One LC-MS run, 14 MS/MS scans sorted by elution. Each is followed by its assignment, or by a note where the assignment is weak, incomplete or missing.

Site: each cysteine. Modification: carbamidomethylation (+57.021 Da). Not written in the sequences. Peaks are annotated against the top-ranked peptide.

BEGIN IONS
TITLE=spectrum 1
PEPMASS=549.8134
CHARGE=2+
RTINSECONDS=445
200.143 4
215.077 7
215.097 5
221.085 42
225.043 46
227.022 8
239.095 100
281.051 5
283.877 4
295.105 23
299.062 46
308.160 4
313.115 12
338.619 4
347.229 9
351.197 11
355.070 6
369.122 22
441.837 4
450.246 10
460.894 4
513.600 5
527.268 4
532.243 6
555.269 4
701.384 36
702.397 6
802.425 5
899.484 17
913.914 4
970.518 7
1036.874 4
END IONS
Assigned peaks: y2 = 347.229 | y5 = 701.384 | y5(2+) = 351.197 | y6 = 802.425 | y7 = 899.484 | y7(2+) = 450.246 | y8 = 970.518
Assignment: KAPTPQEK[Lactyl]K, probability 75%; or KAPTPQEKK[Lactyl], probability 10%

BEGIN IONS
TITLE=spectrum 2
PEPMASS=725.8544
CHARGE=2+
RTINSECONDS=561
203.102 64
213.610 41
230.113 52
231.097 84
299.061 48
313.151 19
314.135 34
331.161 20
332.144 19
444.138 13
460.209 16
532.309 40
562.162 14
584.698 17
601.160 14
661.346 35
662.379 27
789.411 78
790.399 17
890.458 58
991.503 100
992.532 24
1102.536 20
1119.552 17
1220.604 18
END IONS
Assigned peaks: y4 = 532.309 | y5 = 661.346 | y7 = 789.411 | y8 = 890.458 | y9 = 991.503 | y10 = 1119.552 | y11 = 1220.604 | b2 = 231.097 | b3 = 332.144 | b4 = 460.209 | y10-NH3 = 1102.536 | b3-H2O = 314.135 | a2 = 203.102 | internal TQ = 230.113 | internal TQT-H2O = 313.151 | internal TQT = 331.161
Assignment: TETQTTGAENK[Lactyl]AK, probability 90%

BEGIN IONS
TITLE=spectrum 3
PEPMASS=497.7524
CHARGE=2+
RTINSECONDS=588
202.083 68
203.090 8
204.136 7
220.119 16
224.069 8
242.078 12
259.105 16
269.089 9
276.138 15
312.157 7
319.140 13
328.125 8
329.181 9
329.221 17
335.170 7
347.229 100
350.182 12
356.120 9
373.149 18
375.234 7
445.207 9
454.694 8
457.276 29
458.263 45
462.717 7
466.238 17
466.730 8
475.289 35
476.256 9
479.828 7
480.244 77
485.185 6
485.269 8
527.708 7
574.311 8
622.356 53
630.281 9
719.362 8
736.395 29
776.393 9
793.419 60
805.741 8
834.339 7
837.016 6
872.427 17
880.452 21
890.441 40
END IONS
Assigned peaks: y2 = 347.229 | y3 = 475.289 | y4 = 622.356 | y5 = 736.395 | y6 = 793.419 | y7 = 880.452 | b2 = 202.083 | b3 = 259.105 | b4 = 373.149 | y2-H2O = 329.221 | y3-H2O = 457.276 | y3-NH3 = 458.263 | y6-NH3 = 776.393 | b3-NH3 = 242.078 | b4-NH3 = 356.120 | internal GNF = 319.140 | internal QK[Lactyl] = 329.181
Assignment: NSGNFQK[Lactyl]K, probability 65%; or NSGNFQKK[Lactyl], probability 20%

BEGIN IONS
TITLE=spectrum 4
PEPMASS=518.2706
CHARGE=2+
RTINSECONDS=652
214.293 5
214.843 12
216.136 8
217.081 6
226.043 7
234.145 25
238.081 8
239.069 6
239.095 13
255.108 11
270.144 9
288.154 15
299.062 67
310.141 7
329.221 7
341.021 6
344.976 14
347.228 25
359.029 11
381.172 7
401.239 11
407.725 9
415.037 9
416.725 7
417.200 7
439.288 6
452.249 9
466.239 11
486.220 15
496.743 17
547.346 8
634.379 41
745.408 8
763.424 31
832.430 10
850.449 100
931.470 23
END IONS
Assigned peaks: y2 = 234.145 | y3 = 347.228 | y4 = 547.346 | y5 = 634.379 | y6 = 763.424 | y7 = 850.449 | y2-H2O = 216.136 | y3-H2O = 329.221 | y6-H2O = 745.408 | y7-H2O(2+) = 416.725 | y8-H2O(2+) = 452.249 | b3-H2O = 255.108 | internal SE = 217.081 | internal SK[Lactyl]-H2O = 270.144 | internal SK[Lactyl] = 288.154 | internal SK[Lactyl]L = 401.239 | internal ESK[Lactyl] = 417.200
Assignment: NASESK[Lactyl]LSK, probability 75%; or none of these, probability 25%

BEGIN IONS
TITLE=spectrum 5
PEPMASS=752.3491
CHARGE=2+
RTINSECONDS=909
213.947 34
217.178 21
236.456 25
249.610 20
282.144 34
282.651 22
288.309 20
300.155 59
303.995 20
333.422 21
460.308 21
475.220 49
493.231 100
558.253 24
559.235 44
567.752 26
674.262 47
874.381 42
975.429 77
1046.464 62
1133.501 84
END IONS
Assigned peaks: y4 = 559.235 | y5 = 674.262 | y6 = 874.381 | y7 = 975.429 | y8 = 1046.464 | y9 = 1133.501 | b3 = 300.155 | y9-H2O(2+) = 558.253 | b3-H2O = 282.144
Assignment: EGLASATK[Lactyl]DCSHR, probability 90%

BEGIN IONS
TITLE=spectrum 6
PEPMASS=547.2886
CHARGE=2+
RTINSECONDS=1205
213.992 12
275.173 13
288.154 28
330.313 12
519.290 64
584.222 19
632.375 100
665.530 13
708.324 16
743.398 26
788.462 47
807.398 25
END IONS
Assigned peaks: y4 = 519.290 | y5 = 632.375 | y7 = 788.462
Assignment: ASM[Oxidation]GVLSGK[Lactyl]R, probability 40%; or none of these, probability 60%

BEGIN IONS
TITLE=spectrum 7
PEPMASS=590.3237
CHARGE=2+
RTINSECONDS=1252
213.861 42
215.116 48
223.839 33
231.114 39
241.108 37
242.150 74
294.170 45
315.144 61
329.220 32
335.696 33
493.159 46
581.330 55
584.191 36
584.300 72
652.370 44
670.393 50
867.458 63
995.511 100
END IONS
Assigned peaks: y4 = 581.330 | y5 = 652.370 | y7 = 867.458 | y9 = 995.511 | b3 = 242.150
Assignment: LAGASQAK[Lactyl]AYK, probability 85%; or none of these, probability 15%

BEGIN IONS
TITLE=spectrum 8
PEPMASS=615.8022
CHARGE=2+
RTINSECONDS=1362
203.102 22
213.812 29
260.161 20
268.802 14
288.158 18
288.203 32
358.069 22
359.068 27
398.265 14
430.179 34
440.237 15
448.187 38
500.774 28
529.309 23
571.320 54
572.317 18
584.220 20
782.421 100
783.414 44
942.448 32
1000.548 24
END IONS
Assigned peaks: y2 = 288.203 | y5 = 571.320 | y7 = 782.421 | y8 = 942.448 | b2 = 288.158 | b3 = 448.187 | b3-H2O = 430.179 | a2 = 260.161
Assignment: K[Lactyl]SCPNPGEIR via the M+1 peak, probability 40%; or none of these, probability 60%

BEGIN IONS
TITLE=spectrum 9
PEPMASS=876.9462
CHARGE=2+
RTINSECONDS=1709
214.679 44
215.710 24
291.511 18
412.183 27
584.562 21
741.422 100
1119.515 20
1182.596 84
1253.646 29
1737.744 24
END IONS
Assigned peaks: y6 = 741.422 | y11 = 1182.596 | y12 = 1253.646 | b4-NH3 = 412.183
Assignment: QSNVAAPGDATPPAEK[Lactyl]K, probability 35%; or none of these, probability 65%

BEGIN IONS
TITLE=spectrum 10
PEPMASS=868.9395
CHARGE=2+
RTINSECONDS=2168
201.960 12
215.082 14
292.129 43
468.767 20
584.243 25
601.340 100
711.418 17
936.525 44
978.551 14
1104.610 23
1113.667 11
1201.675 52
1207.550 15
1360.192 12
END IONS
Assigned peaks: y6 = 711.418 | y8 = 936.525 | y8(2+) = 468.767 | y10 = 1104.610 | y11 = 1201.675 | y11(2+) = 601.340 | b2 = 292.129
Assignment: YQEDPPAPQPK[Lactyl]AAPR, probability 30%; or none of these, probability 70%

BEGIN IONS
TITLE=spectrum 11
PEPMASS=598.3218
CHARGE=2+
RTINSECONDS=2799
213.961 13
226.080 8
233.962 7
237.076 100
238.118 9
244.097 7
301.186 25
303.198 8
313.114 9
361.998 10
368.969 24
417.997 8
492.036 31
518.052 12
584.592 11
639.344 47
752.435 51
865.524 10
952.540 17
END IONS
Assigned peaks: y4 = 639.344 | y5 = 752.435 | y6 = 865.524 | y7 = 952.540 | b2 = 244.097 | b2-H2O = 226.080 | b3-H2O = 313.114
Assignment: ENSIITK[Lactyl]YR, probability 85%; or none of these, probability 15%

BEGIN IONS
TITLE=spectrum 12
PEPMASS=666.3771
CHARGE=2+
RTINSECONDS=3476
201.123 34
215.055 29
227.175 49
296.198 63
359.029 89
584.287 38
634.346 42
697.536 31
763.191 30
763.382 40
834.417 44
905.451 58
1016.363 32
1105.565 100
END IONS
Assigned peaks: y5 = 634.346 | y6 = 763.382 | y7 = 834.417 | y8 = 905.451 | y10 = 1105.565 | b2 = 227.175 | b3-H2O = 296.198 | internal LS = 201.123
Assignment: ILSLAAEK[Lactyl]TADK, probability 40%; or none of these, probability 60%

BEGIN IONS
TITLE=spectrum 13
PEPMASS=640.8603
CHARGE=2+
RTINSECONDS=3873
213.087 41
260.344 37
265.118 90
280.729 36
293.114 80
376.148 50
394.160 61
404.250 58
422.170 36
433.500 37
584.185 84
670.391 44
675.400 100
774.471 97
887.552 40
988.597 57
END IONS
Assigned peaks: y3 = 404.250 | y6 = 675.400 | y7 = 774.471 | y8 = 887.552 | y9 = 988.597 | b2 = 293.114 | b3 = 394.160 | b3-H2O = 376.148 | a2 = 265.118
Assignment: YETLVGTIGK[Lactyl]K, probability 85%; or none of these, probability 15%

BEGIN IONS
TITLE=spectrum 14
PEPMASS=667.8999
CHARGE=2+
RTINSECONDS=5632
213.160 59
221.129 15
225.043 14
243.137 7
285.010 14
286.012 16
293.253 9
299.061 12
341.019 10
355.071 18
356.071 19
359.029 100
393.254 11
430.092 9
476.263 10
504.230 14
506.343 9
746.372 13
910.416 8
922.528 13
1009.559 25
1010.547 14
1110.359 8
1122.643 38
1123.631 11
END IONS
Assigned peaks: y3 = 393.254 | y7 = 922.528 | y8 = 1009.559 | y9 = 1122.643 | b2 = 213.160 | internal SSEK[Lactyl] = 504.230
Assignment: LVLSSEK[Lactyl]LFVK, probability 90%

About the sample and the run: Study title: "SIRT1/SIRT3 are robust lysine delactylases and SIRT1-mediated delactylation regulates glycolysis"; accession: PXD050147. The sample is from Homo sapiens. The sample: strain: HepG2; material: cells; health: hepatoblastoma; genotype: wild type; extract: lysine lactylation peptide enrichment (pan anti-Kla). Proteolysis: trypsin. Instrument: Q Exactive HF; fragmentation: HCD.